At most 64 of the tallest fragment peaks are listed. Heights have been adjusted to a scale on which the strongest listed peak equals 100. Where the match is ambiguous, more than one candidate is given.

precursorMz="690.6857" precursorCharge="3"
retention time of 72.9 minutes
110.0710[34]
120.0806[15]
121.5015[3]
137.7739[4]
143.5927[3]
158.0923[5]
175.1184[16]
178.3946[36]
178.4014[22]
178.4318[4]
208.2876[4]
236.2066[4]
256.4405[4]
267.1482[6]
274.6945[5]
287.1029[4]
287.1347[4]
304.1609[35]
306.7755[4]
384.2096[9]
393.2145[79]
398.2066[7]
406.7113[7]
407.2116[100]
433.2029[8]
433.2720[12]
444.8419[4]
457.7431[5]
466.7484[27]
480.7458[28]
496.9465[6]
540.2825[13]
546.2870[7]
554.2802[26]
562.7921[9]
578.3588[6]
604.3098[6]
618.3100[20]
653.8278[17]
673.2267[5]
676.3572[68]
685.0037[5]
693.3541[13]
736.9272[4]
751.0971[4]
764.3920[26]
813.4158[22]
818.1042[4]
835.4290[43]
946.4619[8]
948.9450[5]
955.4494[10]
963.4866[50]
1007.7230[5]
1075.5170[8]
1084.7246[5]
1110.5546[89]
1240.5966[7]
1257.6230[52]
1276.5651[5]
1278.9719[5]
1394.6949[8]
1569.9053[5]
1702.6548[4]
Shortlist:
#1 (tmtpro)-QQDHFFQAAFLEER | 99%
Modified residues: a TMTpro tag on the N-terminus | Calculated mass: 2069.0291 Da | Matched intensity: 67% | Backbone bonds with an ion: 12 of 13 | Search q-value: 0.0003 | Observed mass: 2069.035 Da | Residues the ladder does not order: Q2-D3
Peaks accounted for: y1+ (175.12); y2+ (304.16); y3+ (433.20); y4+ (546.29); y5+ (693.35); y6+ (764.39); y7+ (835.43); y8+ (963.49); y9+ (1110.55); y10+ (1257.62); b1+ (433.27); b3+ (676.36); b4+ (813.42); b4++ (407.21); b5++ (480.75); b6++ (554.28); b7++ (618.31); b8++ (653.83); y1-NH3+ (158.09); y2-NH3+ (287.13); y8-NH3+ (946.46); y10-NH3+ (1240.60); b4-H2O++ (398.21); precursor-NH3+++ (685.00); imm. H (110.07); imm. F (120.08)

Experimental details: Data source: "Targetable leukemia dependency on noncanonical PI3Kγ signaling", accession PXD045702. Sample species: Homo sapiens. Conditions of this sample: extract: phosphopeptide enrichment (Fe-NTA). The proteins had been digested by trypsin. Mass spectrometer Orbitrap Fusion Lumos, fragmentation HCD.